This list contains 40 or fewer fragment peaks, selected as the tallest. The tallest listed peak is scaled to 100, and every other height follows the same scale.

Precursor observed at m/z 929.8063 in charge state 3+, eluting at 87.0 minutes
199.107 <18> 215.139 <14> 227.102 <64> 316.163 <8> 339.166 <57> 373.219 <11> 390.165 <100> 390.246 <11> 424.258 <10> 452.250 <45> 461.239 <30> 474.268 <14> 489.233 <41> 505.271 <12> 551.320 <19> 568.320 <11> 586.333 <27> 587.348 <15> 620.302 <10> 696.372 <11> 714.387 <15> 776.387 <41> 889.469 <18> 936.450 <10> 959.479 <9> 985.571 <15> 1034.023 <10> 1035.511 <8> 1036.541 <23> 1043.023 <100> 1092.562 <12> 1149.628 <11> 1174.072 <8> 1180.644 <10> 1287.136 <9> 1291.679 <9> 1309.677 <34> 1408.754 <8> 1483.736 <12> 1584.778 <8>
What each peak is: y3 (390.246) | y4 (505.271) | y5 (620.302) | y7 (776.387) | y8 (889.469) | y9 (1036.541) | y10 (1149.628) | y14 (1483.736) | y15 (1584.778) | y20²⁺ (1043.023) | y21²⁺ (1092.562) | y22²⁺ (1174.072) | y24²⁺ (1287.136) | b2 (215.139) | y3-NH3 (373.219) | y20-H2O²⁺ (1034.023) | internal PAF (316.163) | internal PEY (390.165) | internal PEYV (489.233)
Matches:
1. TIPEYVPAFANTGGGYLFIGVDDKSR (firm, 99%)
PTMs: none | Formula: C128H191N31O39 | Monoisotopic mass: 2786.3915 Da | Mass error: +2.0 ppm | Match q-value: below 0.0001 | Protein match: Schlafen family member 11 (SLFN11, Q7Z7L1) | Residues: 230-255 | Protein's organism: Homo sapiens | Measured neutral mass: 2786.397 Da | Residues whose order the peaks leave open: T1-I2, P3-E4, P7-N11, G13-Y16, G20-V21, K24-R26

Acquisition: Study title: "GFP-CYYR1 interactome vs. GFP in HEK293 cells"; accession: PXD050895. Organism: Homo sapiens. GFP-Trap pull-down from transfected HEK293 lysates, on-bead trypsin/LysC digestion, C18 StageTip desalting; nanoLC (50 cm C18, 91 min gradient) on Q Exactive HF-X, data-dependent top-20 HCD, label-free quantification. Sample details: strain: HEK293; material: cell lysate; extract: GFP-Trap affinity pull-down. The digest was prepared with trypsin. Recorded with HCD fragmentation (instrument: Q Exactive HF-X).